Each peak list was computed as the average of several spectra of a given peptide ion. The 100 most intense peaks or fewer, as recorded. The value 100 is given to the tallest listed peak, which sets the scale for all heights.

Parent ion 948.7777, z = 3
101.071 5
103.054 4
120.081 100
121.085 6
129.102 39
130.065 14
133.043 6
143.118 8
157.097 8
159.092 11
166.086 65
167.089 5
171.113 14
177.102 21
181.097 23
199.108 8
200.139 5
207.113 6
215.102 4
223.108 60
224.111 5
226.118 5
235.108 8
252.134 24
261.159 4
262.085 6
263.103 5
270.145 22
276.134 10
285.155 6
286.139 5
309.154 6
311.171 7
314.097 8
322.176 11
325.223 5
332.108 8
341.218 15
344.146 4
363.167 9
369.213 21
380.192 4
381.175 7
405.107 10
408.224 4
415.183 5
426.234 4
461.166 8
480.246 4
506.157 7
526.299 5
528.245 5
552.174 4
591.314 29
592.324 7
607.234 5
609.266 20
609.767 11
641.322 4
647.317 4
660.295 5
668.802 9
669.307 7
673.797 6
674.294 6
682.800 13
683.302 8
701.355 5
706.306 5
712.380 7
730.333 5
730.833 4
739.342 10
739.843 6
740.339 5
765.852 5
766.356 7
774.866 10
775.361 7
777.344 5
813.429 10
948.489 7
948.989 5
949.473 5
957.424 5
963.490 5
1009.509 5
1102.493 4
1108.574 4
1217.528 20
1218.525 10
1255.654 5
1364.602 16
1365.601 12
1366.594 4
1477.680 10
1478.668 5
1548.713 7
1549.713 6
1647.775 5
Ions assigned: y1 = 166.09 | y2 = 223.11 | y3 = 322.18 | y6 = 591.31 | b3 = 325.22 | b5 = 526.30 | b6 = 712.38 | b7 = 813.43 | b9 = 1102.49 | b10 = 1217.53 | b10²⁺ = 609.27 | b11 = 1364.60 | b11²⁺ = 682.80 | b12 = 1477.68 | b12²⁺ = 739.34 | b13 = 1548.71 | b13²⁺ = 774.87 | b14 = 1647.78 | y7-H2O = 701.36 | b11-H2O²⁺ = 673.80 | b11-NH3²⁺ = 674.29 | b12-H2O²⁺ = 730.33 | b13-H2O²⁺ = 765.85 | b13-NH3²⁺ = 766.36 | internal-VG-CO = 129.10 | internal-AV-CO = 143.12 | internal-VG = 157.10 | internal-AV = 171.11 | internal-PT-H2O = 181.10 | internal-PT = 199.11 | internal-SF-CO = 207.11 | internal-VD = 215.10 | internal-QP = 226.12 | internal-SF = 235.11 | internal-PTA-H2O = 252.13 | internal-FL = 261.16 | internal-TC(+57.02) = 262.09 | internal-DF = 263.10 | internal-PTA = 270.15 | internal-FQ = 276.13 | internal-AVD = 286.14 | internal-PVN = 311.17 | internal-DES-H2O = 314.10 | internal-DES = 332.11 | internal-VDE = 344.15 | internal-SFQ = 363.17 | internal-PTAV = 369.21 | internal-C(+57.02)ED = 405.11 | internal-AVDE = 415.18 | internal-PTAVG = 426.23 | internal-TC(+57.02)ED = 506.16 | internal-C(+57.02)EDF = 552.17 | Q immonium = 101.07 | F immonium = 120.08 | C(cam) immonium = 133.04 | W immonium = 159.09 | F immonium 13C = 121.09 | y1 13C = 167.09 | y2 13C = 224.11 | y6 13C = 592.32 | b10²⁺ 13C = 609.77 | b11²⁺ 13C = 683.30 | b12-H2O²⁺ 13C = 730.83 | b12²⁺ 13C = 739.84 | b12²⁺ 13C2 = 740.34 | b13²⁺ 13C = 775.36 | b10 13C = 1218.53 | b11 13C = 1365.60 | b11 13C2 = 1366.59 | b12 13C = 1478.67 | b13 13C = 1549.71
Call: KPVNSWTC(+57.02)EDFLAVDESFQPTAVGF
P(correct): 99%
Next best: none
Modifications: carbamidomethylation on C8
Chemical formula: C129H186N30O41S
Theoretical neutral mass: 2843.3112 Da
Matched intensity: 82%
Cleavages seen: 14 of 24
Protein: Acid stress chaperone HdeA (hdeA, P0AES9)
Residues: 32-56
Species: Escherichia coli

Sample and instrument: The sample material stems from Escherichia coli. MS/MS fragmentation: HCD.